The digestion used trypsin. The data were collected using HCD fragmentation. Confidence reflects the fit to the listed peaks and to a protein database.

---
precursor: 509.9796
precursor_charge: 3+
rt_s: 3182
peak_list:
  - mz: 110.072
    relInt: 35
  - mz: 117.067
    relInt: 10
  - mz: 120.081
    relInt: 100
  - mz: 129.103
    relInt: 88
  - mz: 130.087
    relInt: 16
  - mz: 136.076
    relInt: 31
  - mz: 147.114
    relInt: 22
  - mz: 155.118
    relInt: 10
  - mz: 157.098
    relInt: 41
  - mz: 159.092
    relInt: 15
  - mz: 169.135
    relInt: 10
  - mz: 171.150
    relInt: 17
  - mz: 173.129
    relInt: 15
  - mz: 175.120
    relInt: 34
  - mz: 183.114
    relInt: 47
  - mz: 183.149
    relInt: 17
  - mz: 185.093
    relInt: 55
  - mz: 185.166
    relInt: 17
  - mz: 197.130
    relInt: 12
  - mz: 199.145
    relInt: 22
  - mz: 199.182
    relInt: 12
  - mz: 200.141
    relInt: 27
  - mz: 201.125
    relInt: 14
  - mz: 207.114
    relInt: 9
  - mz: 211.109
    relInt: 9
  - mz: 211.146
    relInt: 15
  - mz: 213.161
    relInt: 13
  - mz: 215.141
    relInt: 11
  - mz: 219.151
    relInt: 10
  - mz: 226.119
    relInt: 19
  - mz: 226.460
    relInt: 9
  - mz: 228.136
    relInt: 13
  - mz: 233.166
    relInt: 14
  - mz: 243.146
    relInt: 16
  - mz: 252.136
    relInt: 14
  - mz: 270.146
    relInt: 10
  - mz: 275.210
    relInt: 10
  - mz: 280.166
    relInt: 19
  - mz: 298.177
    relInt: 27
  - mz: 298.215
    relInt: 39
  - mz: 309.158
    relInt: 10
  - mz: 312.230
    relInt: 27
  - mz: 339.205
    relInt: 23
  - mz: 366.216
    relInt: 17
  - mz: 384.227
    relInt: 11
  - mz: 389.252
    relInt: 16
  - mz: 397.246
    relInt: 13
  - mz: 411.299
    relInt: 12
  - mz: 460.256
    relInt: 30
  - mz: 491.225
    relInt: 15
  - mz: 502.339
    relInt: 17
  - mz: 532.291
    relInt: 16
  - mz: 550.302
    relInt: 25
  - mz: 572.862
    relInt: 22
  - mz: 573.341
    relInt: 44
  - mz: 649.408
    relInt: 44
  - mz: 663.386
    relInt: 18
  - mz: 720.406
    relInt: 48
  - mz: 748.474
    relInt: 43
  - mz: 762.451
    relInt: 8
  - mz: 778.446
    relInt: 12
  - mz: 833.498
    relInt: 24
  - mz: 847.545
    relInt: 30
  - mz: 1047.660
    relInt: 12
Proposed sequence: QVGVPSIVVFLNKK 99%
Calculated monoisotopic mass: 1526.9184 Da; Mass error: -1.0 ppm; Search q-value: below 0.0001; Observed mass: 1526.917 Da; Order not fixed by the main ion series: Q1-V2, G3-V4, S6-I7
Peak annotations:
120.081 imm(F)
129.103 y1-H2O
130.087 y1-NH3
147.114 y1
200.141 a2
211.109 b2-NH3
228.136 b2
275.210 y2
280.166 internal PSI-H2O
298.177 internal PSI
312.230 internal IVV
366.216 b4-H2O
384.227 b4
389.252 y3
397.246 internal VPSI
502.339 y4
550.302 b6-H2O
572.862 y10++
649.408 y5
663.386 b7-H2O
748.474 y6
762.451 b8-H2O
847.545 y7
1047.660 y9